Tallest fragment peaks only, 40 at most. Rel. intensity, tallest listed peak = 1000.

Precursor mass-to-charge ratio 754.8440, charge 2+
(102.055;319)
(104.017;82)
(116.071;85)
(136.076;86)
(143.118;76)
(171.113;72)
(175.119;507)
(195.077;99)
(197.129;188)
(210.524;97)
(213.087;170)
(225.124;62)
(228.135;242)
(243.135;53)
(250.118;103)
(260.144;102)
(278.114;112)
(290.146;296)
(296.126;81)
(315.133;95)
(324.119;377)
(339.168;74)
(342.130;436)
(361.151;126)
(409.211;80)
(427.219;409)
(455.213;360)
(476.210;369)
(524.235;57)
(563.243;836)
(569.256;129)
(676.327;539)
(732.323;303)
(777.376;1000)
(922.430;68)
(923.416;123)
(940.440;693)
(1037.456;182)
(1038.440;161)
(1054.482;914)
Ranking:
1. (pyro)-QTEINYTLSGEDR (firm, 99%)
Chemical formula: C63H97N17O26
Calculated monoisotopic mass: 1507.6791 Da
Error: -3.7 ppm
Explained intensity: 86%
Protein match: Tyrosine--tRNA ligase 1 (tyrS1, P22326)
Organism: Bacillus subtilis
Order not shown by the fragments: Q1-T2, G10-E11
Matched peaks:
(102.055;319) = imm. E
(104.017;82) = n/a
(116.071;85) = n/a
(136.076;86) = imm. Y
(143.118;76) = n/a
(171.113;72) = n/a
(175.119;507) = y1
(195.077;99) = b2-H2O
(197.129;188) = n/a
(210.524;97) = n/a
(213.087;170) = b2
(225.124;62) = int EI-H2O
(228.135;242) = int IN
(243.135;53) = int EI
(250.118;103) = int NY-CO
(260.144;102) = n/a
(278.114;112) = int NY
(290.146;296) = y2
(296.126;81) = n/a
(315.133;95) = n/a
(324.119;377) = b3-H2O
(339.168;74) = n/a
(342.130;436) = b3
(361.151;126) = n/a
(409.211;80) = n/a
(427.219;409) = a4
(455.213;360) = b4
(476.210;369) = y4
(524.235;57) = n/a
(563.243;836) = y5
(569.256;129) = b5
(676.327;539) = y6
(732.323;303) = b6
(777.376;1000) = y7
(922.430;68) = y8-H2O
(923.416;123) = y8-NH3
(940.440;693) = y8
(1037.456;182) = y9-NH3
(1038.440;161) = n/a
(1054.482;914) = y9

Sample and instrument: The sample was obtained from Bacillus subtilis subsp. subtilis str. 168. Conditions of this sample: strain: 168. enzyme=trypsin. The mass spectrometer used for acquisition was Q Exactive.